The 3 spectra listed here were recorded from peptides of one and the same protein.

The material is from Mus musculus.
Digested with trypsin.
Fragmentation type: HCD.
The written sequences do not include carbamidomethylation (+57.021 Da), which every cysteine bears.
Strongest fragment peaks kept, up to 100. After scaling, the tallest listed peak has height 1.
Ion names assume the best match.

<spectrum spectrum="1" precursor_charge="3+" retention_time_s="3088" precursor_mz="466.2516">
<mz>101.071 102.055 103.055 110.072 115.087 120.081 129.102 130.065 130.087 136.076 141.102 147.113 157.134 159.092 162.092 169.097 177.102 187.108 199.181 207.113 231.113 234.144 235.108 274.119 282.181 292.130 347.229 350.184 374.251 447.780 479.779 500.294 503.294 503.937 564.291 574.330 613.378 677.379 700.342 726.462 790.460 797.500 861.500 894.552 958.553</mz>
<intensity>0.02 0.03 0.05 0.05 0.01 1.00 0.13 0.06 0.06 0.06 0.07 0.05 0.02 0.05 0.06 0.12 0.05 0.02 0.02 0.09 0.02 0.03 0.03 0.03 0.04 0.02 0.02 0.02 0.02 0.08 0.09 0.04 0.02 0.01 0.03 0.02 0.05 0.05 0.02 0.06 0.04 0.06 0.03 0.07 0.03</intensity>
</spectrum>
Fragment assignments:
147.113,y1
564.291,y4
677.379,y5
790.460,y6
861.500,y7
958.553,y8
479.779,y8 2+
235.108,b2
292.130,b3
129.102,y1-H2O
130.087,y1-NH3
500.294,y4-CH4SO
613.378,y5-CH4SO
726.462,y6-CH4SO
797.500,y7-CH4SO
894.552,y8-CH4SO
447.780,y8-CH4SO 2+
274.119,b3-H2O
207.113,a2
141.102,PA-CO internal
169.097,PA internal
282.181,PAL internal
120.081,imm F
Candidates:
1. FSGFPALINRM(ox)K 0.99

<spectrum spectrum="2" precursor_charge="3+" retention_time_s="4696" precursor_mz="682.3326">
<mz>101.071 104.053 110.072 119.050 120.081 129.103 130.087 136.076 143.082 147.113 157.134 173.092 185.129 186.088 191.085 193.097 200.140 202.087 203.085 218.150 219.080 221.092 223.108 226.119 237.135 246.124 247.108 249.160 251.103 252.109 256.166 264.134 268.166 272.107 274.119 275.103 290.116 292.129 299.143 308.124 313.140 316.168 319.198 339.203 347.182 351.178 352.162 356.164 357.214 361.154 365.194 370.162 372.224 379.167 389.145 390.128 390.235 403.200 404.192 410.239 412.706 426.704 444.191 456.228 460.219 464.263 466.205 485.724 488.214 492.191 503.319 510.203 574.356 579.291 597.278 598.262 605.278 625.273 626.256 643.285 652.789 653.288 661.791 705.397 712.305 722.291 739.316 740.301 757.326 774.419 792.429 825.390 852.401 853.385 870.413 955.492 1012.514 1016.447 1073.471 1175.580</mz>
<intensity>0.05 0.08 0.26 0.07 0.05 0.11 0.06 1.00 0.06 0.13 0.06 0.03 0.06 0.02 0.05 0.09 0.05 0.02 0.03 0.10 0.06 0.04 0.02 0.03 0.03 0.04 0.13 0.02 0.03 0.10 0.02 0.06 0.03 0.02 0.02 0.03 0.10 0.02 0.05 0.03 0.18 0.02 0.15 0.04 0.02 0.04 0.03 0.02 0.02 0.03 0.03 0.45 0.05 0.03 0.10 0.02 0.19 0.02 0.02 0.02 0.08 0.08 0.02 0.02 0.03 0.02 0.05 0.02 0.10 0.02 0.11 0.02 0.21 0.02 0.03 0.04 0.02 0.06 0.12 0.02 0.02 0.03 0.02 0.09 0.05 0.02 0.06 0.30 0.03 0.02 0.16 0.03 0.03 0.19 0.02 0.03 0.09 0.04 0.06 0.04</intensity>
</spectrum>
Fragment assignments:
147.113,y1
218.150,y2
319.198,y3
390.235,y4
503.319,y5
574.356,y6
705.397,y7
792.429,y8
955.492,y9
1012.514,y10
1175.580,y11
292.129,b2
643.285,b5
757.326,b6
379.167,b6 2+
870.413,b7
129.103,y1-H2O
130.087,y1-NH3
200.140,y2-H2O
372.224,y4-H2O
774.419,y8-H2O
579.291,y11-H2O 2+
274.119,b2-H2O
275.103,b2-NH3
389.145,b3-H2O
390.128,b3-NH3
488.214,b4-H2O
625.273,b5-H2O
626.256,b5-NH3
313.140,b5-H2O 2+
739.316,b6-H2O
740.301,b6-NH3
370.162,b6-H2O 2+
852.401,b7-H2O
853.385,b7-NH3
426.704,b7-H2O 2+
1016.447,b8-NH3
1073.471,b9-NH3
661.791,b11-H2O 2+
101.071,a1
264.134,a2
157.134,AI-CO internal
173.092,AT internal
185.129,AI internal
191.085,SM-CO internal
193.097,YG-CO internal
203.085,MA internal
219.080,SM internal
221.092,YG internal
223.108,YS-CO internal
237.135,VH internal
251.103,YS internal
252.109,HN internal
256.166,AIA internal
272.107,SMA-H2O internal
290.116,SMA internal
308.124,GYS internal
316.168,MAI internal
351.178,VHN internal
352.162,DVH internal
357.214,AIAT internal
365.194,HNL internal
403.200,SMAI internal
464.263,VHNL internal
466.205,DVHN internal
104.053,imm M
110.072,imm H
136.076,imm Y
Candidates:
1. QYDVHNLYGYSMAIATAK 0.99

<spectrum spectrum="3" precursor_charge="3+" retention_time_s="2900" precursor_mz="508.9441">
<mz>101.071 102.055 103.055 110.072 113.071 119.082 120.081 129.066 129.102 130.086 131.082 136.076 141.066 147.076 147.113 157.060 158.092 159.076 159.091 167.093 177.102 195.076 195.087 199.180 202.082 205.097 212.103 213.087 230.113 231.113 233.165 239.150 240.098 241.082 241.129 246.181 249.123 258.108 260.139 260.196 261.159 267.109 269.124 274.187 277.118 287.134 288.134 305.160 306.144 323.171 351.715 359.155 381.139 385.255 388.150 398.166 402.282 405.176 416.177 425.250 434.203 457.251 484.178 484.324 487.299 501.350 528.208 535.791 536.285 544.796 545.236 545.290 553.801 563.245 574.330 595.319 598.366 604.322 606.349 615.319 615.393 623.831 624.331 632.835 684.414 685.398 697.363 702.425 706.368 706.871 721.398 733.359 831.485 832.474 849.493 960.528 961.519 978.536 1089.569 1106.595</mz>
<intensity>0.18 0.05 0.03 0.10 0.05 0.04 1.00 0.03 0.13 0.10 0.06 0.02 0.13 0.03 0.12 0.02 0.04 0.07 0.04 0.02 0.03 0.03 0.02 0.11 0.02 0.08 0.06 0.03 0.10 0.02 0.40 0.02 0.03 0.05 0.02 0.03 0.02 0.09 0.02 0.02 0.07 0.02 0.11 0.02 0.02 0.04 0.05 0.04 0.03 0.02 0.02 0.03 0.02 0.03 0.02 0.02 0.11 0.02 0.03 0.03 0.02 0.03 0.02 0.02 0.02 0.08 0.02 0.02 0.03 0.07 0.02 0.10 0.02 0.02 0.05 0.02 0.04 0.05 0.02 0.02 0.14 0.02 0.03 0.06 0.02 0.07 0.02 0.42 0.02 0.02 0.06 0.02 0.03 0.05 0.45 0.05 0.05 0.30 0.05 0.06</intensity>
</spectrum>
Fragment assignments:
147.113,y1
246.181,y2
402.282,y3
501.350,y4
615.393,y5
702.425,y6
351.715,y6 2+
849.493,y7
425.250,y7 2+
978.536,y8
1106.595,y9
553.801,y9 2+
604.322,y10 2+
632.835,y11 2+
706.368,y12 2+
261.159,b2
129.102,y1-H2O
130.086,y1-NH3
385.255,y3-NH3
484.324,y4-NH3
598.366,y5-NH3
684.414,y6-H2O
685.398,y6-NH3
831.485,y7-H2O
832.474,y7-NH3
960.528,y8-H2O
1089.569,y9-NH3
544.796,y9-H2O 2+
545.290,y9-NH3 2+
595.319,y10-H2O 2+
623.831,y11-H2O 2+
697.363,y12-H2O 2+
233.165,a2
131.082,GT-CO internal
141.066,GT-H2O internal
159.076,GT internal
177.102,FG-CO internal
202.082,SN internal
205.097,FG internal
212.103,TQ-H2O internal
230.113,TQ internal
240.098,QE-H2O internal
249.123,EF-CO internal
258.108,QE internal
269.124,GTQ-H2O internal
277.118,EF internal
287.134,GTQ internal
288.134,FGT-H2O internal
306.144,FGT internal
359.155,TQE internal
405.176,QEF internal
416.177,GTQE internal
434.203,FGTQ internal
457.251,SNVR internal
101.071,imm Q
102.055,imm E
120.081,imm F
624.331,y11-H2O 2+ isotope
706.871,y12 2+ isotope
Candidates:
1. IFGTQEFSNVRVK 0.99

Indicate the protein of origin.
Sucrase-isomaltase, intestinal (Mgam, A0A571BF69).